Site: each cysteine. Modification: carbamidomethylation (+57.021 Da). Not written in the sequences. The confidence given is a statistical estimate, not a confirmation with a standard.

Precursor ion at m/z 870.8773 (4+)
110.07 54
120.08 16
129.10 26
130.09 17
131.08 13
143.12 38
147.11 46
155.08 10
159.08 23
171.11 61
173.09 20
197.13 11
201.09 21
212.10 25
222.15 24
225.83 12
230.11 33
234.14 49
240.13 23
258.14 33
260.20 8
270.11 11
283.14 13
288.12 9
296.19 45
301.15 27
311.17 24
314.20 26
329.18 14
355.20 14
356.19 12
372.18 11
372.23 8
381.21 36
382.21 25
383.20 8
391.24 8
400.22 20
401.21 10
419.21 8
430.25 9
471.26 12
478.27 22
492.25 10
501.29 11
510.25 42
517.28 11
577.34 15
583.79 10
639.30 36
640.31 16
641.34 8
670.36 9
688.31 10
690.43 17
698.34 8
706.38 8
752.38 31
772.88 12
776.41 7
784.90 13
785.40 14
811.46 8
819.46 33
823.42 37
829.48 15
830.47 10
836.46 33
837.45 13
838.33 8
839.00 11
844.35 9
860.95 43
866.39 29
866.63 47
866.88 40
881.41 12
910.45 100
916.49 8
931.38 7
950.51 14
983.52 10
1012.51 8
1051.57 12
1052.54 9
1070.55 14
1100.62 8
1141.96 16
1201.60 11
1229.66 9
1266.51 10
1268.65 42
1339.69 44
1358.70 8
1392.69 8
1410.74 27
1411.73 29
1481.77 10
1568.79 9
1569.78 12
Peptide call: AESLIHCSQCENSGHPSCLDM[+15.9949]TMELVSMIK
Match confidence: highly likely, 90%
Also possible: none in contention
Intensity explained: 25%; Bond coverage: 13 of 29; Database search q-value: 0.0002; Taxon: Homo sapiens; Observed mass: 3479.480 Da; Order not fixed by the main ion series: A1-E2, I5-D20
Fragment ions:
147.11  y1
260.20  y2
391.24  y3
478.27  y4
577.34  y5
690.43  y6
819.46  y7
950.51  y8
1051.57  y9
201.09  b2
288.12  b3
401.21  b4
1141.96  b20++
844.35  b22+++
129.10  y1-H2O
130.09  y1-NH3
517.28  y9-H2O++
270.11  b3-H2O
173.09  a2
866.39  p-H2O++++
866.63  p-NH3++++
110.07  Imm-H
866.88  p-NH3++++ 13C

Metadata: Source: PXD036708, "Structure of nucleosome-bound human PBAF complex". The biological source of the sample is Homo sapiens. Sample details: strain: Expi293F; material: purified recombinant PBAF complex bound to acetylated nucleosome; treatment: DSS cross-linking with ADP-BeF3. The peptides result from digestion with trypsin. These are HCD spectra acquired on Q Exactive.